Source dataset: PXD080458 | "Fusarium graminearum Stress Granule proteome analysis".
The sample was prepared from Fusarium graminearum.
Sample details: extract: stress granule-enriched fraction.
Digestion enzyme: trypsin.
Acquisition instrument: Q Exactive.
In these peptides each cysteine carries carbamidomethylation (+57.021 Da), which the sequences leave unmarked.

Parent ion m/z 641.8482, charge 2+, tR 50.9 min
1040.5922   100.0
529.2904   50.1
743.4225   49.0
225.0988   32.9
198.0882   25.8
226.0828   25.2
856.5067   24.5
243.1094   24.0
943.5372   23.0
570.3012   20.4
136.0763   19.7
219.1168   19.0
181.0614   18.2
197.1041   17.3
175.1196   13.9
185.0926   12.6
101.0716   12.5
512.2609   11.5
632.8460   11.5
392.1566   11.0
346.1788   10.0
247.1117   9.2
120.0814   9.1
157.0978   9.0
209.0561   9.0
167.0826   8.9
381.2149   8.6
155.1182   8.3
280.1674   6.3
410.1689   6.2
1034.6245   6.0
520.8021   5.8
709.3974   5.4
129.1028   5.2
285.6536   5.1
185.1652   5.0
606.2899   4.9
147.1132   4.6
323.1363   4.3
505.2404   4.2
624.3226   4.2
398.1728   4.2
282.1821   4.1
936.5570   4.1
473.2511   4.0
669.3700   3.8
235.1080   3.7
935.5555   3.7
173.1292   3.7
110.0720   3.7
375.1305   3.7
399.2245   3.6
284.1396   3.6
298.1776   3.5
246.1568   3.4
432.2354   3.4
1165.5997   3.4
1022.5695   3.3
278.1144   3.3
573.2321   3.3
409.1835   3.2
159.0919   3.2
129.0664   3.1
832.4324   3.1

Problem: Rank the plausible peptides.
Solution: QNPSLTLPWAR
Assignment confidence: 99%

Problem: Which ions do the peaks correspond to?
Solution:
* 101.0716 = a1
* 157.0978 = int(PS-28)
* 159.0919 = imm. W
* 167.0826 = int(PS-18)
* 175.1196 = y1
* 185.0926 = int(PS)
* 225.0988 = b2-18
* 226.0828 = b2-17
* 243.1094 = b2
* 246.1568 = y2
* 280.1674 = int(PSL-18)
* 284.1396 = int(PW)
* 298.1776 = int(PSL)
* 323.1363 = b3-17
* 399.2245 = int(PSLT)
* 409.1835 = b4-18
* 410.1689 = b4-17
* 432.2354 = y3
* 512.2609 = y4-17
* 520.8021 = y9^2
* 529.2904 = y4
* 632.8460 = parent-18^2
* 743.4225 = y6
* 856.5067 = y7
* 943.5372 = y8
* 1040.5922 = y9

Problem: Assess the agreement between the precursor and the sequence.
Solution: The computed m/z is 641.8488; the error is therefore -0.9 ppm.

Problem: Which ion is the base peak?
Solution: The identity of the m/z 1040.5922 peak is y9: the last 9 residues (PSLTLPWAR), charge 1+.